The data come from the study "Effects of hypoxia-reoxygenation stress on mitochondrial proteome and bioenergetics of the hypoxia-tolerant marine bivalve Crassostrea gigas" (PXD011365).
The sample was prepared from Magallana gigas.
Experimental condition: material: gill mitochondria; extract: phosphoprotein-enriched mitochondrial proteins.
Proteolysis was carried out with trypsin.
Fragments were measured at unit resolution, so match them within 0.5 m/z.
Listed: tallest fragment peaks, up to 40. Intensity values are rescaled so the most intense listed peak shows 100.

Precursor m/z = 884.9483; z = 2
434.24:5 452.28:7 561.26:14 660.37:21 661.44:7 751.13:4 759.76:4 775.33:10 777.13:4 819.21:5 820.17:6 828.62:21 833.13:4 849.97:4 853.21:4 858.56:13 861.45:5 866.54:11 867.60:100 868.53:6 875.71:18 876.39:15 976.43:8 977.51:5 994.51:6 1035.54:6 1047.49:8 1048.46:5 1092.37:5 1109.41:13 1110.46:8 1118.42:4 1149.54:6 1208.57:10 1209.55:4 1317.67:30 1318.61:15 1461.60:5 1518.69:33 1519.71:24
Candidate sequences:
#1 LHGGSPANFLDVGGGATAK	firm, 99%
Modifications: none
Calculated monoisotopic mass: 1767.8904 Da
Bond coverage: 9 of 18
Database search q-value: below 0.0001
Stretches of unproven order: G4-S5, P6-A7, F9-L10, G13-K19
Ion assignments:
561.26,y7
660.37,y8 +V
775.33,y9 +D
1035.54,y11 +FL
1149.54,y12 +N
1317.67,y14 +PA
1461.60,y16 +GS
1518.69,y17 +G
759.76,y17²⁺
828.62,y18²⁺ +H
452.28,b5
994.51,b10
1109.41,b11 +D
1208.57,b12 +V
434.24,b5-H2O
976.43,b10-H2O
1092.37,b11-NH3
875.71,parent-H2O²⁺
661.44,y8+i
1110.46,b11+i
1209.55,b12+i
1318.61,y14+i
1519.71,y17+i